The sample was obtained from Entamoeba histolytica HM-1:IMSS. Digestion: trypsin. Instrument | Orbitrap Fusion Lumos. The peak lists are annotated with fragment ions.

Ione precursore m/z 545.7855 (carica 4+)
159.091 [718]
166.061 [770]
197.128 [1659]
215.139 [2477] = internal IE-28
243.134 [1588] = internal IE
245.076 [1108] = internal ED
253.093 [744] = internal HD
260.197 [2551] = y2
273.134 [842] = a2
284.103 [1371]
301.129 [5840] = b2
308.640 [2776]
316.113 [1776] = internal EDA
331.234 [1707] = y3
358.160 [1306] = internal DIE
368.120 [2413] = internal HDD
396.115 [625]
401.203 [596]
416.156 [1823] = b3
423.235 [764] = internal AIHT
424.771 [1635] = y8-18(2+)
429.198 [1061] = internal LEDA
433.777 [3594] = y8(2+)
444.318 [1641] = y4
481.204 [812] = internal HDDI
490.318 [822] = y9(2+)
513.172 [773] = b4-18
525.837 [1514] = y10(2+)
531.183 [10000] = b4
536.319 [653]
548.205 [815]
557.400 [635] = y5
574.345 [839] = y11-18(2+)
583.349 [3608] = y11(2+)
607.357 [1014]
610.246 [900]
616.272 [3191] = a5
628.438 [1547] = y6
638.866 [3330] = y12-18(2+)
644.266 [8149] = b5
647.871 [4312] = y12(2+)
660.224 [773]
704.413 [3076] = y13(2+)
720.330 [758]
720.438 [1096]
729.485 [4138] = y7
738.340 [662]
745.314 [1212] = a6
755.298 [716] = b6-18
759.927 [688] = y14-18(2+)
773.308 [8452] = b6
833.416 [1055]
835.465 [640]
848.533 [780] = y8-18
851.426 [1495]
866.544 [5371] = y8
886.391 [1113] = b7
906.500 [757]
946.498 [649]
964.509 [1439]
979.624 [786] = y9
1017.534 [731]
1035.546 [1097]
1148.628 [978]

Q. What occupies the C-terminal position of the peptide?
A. Lysine, written K.

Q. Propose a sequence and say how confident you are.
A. YHDDIELEDAIHTAILALK (prob. 0.99)

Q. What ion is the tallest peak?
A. m/z 531.183 is labelled b4, which refers to the first 4 residues (YHDD), charge 1+.